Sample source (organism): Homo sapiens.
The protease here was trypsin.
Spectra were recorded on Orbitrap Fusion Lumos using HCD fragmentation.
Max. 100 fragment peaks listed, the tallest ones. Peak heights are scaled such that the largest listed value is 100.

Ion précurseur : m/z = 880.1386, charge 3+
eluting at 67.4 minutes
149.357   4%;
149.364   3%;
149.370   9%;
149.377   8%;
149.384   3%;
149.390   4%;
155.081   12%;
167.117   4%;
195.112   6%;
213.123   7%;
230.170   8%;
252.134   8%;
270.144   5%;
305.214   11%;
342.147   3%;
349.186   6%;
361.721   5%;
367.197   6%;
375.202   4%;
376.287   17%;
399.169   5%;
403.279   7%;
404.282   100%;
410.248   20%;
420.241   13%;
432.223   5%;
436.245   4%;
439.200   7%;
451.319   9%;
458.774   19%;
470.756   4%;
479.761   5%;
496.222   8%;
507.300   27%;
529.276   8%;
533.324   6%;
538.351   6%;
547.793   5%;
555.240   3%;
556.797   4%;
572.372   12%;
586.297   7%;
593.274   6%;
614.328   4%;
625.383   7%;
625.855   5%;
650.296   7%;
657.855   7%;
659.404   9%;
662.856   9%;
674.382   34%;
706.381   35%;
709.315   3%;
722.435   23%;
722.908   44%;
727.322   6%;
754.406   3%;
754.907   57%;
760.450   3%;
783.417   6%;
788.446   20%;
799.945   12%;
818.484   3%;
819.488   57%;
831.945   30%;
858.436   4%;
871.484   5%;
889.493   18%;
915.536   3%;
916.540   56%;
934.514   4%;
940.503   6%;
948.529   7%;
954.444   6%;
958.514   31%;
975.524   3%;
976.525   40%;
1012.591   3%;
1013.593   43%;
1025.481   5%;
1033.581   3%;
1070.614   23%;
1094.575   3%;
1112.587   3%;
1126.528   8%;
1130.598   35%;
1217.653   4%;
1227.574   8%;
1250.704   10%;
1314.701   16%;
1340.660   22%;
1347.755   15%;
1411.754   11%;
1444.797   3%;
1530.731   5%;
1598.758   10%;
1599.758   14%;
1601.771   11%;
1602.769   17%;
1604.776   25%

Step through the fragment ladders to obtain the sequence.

Precursor at m/z 880.1386 and 3+, hence neutral mass 2637.394 Da.

y series (read from the C-terminus; start 19.018, water plus a proton):
y1 451.319: +432.301 = K(+304.21)
y2 538.351: +87.032 = S
y3 625.383: +87.032 = S
y4 722.435: +97.052 = P
y5 819.488: +97.053 = P
y6 916.540: +97.052 = P
y7 1013.593: +97.053 = P
y8 1070.614: +57.021 = G
y9 1217.653: +147.039 = M(+15.99)
y10 1314.701: +97.048 = P
y11 1411.754: +97.053 = P
MH+ minus the last y ion: 1226.65 = a gap (residues unknown)

b ions read from the N-terminal end; the starting point is a proton (1.007):
b1 404.282: +403.275 = V with the terminal +304.21
b3 572.372: +168.090 = tentatively A + P, order unknown
b4 659.404: +87.032 = S
b5 788.446: +129.042 = E
b6 889.493: +101.047 = T
b7 976.525: +87.032 = S
b9 1130.598: +154.073 = tentatively G + P, order unknown

b 1130.598 plus y 1411.754 differs from the neutral mass plus two protons by 97.06 = P

From these steps alone: [TMTpro]-V<168.090>SETS<154.073>PPPM[Oxidation]GPPPPSSK[TMTpro].

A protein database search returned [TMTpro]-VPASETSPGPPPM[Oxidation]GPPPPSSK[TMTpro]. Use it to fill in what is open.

168.090 = PA (calculated 168.090)
154.073 = PG (calculated 154.074)
Its calculated mass is 2637.397 Da, and the precursor gives 2637.394.

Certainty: very high, 99%
Marked peaks: 155.081 int PG, 167.117 int PP-CO, 195.112 int PP, 252.134 int PGP, 305.214 whole tag, 342.147 int PPM[Oxidation], 349.186 int PGPP, 361.721 y(4)^2, 376.287 a(1), 399.169 int PPM[Oxidation]G, 404.282 b(1), 410.248 y(5)^2, 439.200 int PPPM[Oxidation], 451.319 y(1), 458.774 y(6)^2, 496.222 int PPPM[Oxidation]G, 507.300 y(7)^2, 538.351 y(2), 572.372 b(3), 593.274 int PGPPPM[Oxidation], 625.383 y(3), 625.855 y(10)-CH4SO^2, 657.855 y(10)^2, 659.404 b(4), 674.382 y(11)-CH4SO^2, 706.381 y(11)^2, 722.435 y(4), 722.908 y(12)-CH4SO^2, 754.907 y(12)^2, 760.450 a(5), 783.417 y(13)^2, 788.446 b(5), 799.945 y(14)-CH4SO^2, 819.488 y(5), 831.945 y(14)^2, 871.484 b(6)-H2O, 889.493 b(6), 916.540 y(6), 948.529 a(7), 958.514 b(7)-H2O, 976.525 b(7), 1013.593 y(7), 1070.614 y(8), 1112.587 b(9)-H2O, 1130.598 b(9), 1217.653 y(9), 1250.704 y(10)-CH4SO, 1314.701 y(10), 1347.755 y(11)-CH4SO, 1411.754 y(11)